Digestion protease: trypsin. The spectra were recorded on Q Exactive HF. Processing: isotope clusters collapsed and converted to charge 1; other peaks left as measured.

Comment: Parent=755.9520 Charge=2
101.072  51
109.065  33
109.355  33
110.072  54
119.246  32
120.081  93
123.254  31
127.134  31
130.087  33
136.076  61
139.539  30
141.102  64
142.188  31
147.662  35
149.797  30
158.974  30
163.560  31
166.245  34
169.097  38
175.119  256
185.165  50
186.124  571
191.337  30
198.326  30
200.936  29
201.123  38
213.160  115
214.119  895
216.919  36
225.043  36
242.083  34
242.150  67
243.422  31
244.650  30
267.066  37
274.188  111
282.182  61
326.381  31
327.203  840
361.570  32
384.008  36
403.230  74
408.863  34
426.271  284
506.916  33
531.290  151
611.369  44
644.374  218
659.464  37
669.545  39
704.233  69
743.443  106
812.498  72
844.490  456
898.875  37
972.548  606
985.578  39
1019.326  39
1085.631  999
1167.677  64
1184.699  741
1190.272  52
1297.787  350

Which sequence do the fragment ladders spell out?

The precursor m/z of 755.9520 at charge 2+ translates to a neutral mass of 1509.889 Da.

y series, read from the C-terminus, beginning at water plus a proton (19.018):
y1 175.119: +156.101 = R
y2 274.188: +99.069 = V
y3 403.230: +129.042 = E
y4 531.290: +128.060 = Q
y5 644.374: +113.084 = L/I
y6 743.443: +99.069 = V
y7 844.490: +101.047 = T
y8 972.548: +128.058 = Q
y9 1085.631: +113.083 = L/I
y10 1184.699: +99.068 = V
y11 1297.787: +113.088 = L/I
Beyond the last y ion, up to the whole peptide (MH+): 213.11 = tentatively G + R, or N + V, order unknown

Beginning at a proton (1.007), read the b ions from the N-terminus:
b2 214.119: +213.112 = tentatively G + R, or N + V, order unknown
b3 327.203: +113.084 = L/I
b4 426.271: +99.068 = V

Putting the steps together: [gap 213.112]LVLQTVLQEVR. This is not a full sequence. Any L could be I.

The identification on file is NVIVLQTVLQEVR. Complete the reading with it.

The gap of 213.112 is NV, calculated 213.111.
Whole peptide: calculated 1509.888 Da, measured 1509.889.

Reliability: 99%
Fragment matches: 101.07 Q immonium, 175.12 y1, 185.17 internal-VI-28, 186.12 a2, 201.12 internal-TV, 213.16 internal-VI, 214.12 b2, 242.15 internal-LQ, 274.19 y2, 327.20 b3, 403.23 y3, 426.27 b4, 531.29 y4, 644.37 y5, 743.44 y6, 844.49 y7, 972.55 y8, 1085.63 y9, 1167.68 y10-17, 1184.70 y10, 1297.79 y11